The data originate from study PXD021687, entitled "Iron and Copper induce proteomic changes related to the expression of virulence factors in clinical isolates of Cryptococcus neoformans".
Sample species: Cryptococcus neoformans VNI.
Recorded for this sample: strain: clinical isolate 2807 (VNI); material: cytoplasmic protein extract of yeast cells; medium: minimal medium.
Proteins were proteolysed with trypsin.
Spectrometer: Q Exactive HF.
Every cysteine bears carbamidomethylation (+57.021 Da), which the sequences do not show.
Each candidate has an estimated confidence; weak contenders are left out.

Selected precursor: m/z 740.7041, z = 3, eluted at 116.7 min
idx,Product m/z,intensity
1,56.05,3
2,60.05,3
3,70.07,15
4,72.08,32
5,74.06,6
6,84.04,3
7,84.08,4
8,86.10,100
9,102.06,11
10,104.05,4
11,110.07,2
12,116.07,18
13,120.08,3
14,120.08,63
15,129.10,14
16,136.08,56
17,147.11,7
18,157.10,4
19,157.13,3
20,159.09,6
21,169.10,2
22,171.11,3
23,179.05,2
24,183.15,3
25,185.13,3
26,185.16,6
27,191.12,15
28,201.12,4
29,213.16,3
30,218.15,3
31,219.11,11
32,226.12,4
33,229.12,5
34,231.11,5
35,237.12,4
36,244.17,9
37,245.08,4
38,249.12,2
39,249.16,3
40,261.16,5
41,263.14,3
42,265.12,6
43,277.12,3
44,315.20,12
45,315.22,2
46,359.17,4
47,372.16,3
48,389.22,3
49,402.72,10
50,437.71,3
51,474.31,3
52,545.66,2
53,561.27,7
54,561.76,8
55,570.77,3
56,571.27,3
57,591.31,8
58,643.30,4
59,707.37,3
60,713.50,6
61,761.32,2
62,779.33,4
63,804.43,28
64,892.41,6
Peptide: RDAFDSSLFTYLPTYAGAPK [90%]
Modified residues: none
Formula: C103H150N24O31
Theoretical neutral mass: 2219.0899 Da
Precursor error: +0.3 ppm
Intensity explained: 73%
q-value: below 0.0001
Source protein: Phosphoribosylformylglycinamidine synthase (CNAG_04192, J9VWG3)
Measured neutral mass: 2219.090 Da
Order not fixed by the main ion series: R1-S7, Y11-L12, T14-G17
Peak identities: 60.05 [imm(S)] | 70.07 [imm(P)] | 74.06 [y1 2+] | 84.08 [imm(K-NH3)] | 86.10 [imm(L/I)] | 120.08 [imm(F)] | 129.10 [y1-H2O] | 136.08 [imm(Y)] | 147.11 [y1] | 169.10 [internal AP] | 191.12 [internal AF-CO] | 201.12 [internal SL] | 219.11 [internal AF] | 226.12 [internal GAP] | 231.11 [internal FT-H2O] | 237.12 [internal TY-CO] | 244.17 [y2] | 249.12 [internal FT] | 265.12 [internal TY] | 315.20 [y3] | 402.72 [y8 2+] | 437.71 [b8-H2O 2+] | 561.27 [internal PTYAGA] | 561.76 [b10-H2O 2+] | 570.77 [b10 2+] | 571.27 [b10 2+ isotope] | 591.31 [y11 2+] | 643.30 [b11-H2O 2+] | 707.37 [y7] | 761.32 [b7-H2O] | 779.33 [b7] | 804.43 [y8] | 892.41 [b8]